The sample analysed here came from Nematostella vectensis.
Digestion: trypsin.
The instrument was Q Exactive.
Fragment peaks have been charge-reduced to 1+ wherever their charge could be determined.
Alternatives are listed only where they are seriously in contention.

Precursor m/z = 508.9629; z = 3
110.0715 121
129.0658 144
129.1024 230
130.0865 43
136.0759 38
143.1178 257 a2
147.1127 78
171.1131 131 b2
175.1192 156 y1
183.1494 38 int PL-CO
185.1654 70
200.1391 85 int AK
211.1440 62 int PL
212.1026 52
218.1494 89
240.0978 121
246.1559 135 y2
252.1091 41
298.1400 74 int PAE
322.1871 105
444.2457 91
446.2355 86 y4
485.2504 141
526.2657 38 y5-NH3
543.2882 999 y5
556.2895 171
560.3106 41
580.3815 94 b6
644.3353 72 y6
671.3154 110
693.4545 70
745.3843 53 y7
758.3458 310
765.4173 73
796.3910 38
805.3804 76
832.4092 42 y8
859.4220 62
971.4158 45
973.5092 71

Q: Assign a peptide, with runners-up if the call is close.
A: AVAKPLLSTTPAEAR [99%]

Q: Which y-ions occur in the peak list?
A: y1, y2, y4, y5, y6, y7 and y8.

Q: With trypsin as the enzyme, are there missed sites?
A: None.

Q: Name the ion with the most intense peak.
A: The peak at m/z 543.2882 comes from y5, that is, the last 5 residues (PAEAR), charge 1+.

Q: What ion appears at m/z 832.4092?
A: You are looking at y8 at m/z 832.4092, which corresponds to the last 8 residues (STTPAEAR), charge 1+.